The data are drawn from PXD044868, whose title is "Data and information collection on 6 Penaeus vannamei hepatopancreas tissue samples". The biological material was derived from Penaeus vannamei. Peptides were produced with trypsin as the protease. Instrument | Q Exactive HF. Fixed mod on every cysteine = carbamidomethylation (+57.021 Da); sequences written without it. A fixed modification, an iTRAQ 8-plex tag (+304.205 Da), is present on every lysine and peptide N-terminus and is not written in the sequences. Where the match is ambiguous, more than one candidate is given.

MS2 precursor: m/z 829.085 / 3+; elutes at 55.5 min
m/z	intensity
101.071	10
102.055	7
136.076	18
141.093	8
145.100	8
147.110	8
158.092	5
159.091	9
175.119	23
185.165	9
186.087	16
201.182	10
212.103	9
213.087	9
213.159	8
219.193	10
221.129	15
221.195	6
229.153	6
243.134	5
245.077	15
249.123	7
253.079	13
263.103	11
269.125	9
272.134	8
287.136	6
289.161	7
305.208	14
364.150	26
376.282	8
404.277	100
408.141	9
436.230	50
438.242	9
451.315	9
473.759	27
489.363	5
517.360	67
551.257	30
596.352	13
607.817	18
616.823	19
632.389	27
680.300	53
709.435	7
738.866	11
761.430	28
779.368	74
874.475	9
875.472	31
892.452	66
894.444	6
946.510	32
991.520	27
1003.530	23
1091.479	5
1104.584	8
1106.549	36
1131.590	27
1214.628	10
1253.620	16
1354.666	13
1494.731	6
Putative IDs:
* VIN[+0.9840]ENAGQTFDVLVEDFNR	0.99
Theoretical neutral mass: 2484.2439 Da | Cleavages seen: 18 of 18 | Protein: VCBS repeat-containing protein (C7M84_000902, A0A423TV81) | Location: 227-245 | Measured neutral mass: 2484.233 Da
Matched peaks: 101.071 Q immonium | 102.055 E immonium | 158.092 y(1)-NH3 | 175.119 y(1) | 185.165 internal-VL-CO | 186.087 internal-NA | 213.159 internal-VL | 221.129 internal-TF-CO | 245.077 internal-N[+0.9840]E | 249.123 internal-TF | 263.103 internal-FD | 269.125 internal-GQT-H2O | 272.134 y(2)-NH3 | 287.136 internal-GQT | 289.161 y(2) | 364.150 internal-TFD | 376.282 a(1) | 404.277 b(1) | 436.230 y(3) | 489.363 a(2) | 517.360 b(2) | 551.257 y(4) | 632.389 b(3) | 680.300 y(5) | 761.430 b(4) | 779.368 y(6) | 875.472 b(5) | 892.452 y(7) | 946.510 b(6) | 991.520 y(8) | 1003.530 b(7) | 1106.549 y(9) | 1131.590 b(8) | 1214.628 b(9)-H2O | 1253.620 y(10) | 1354.666 y(11) | 1494.731 b(11)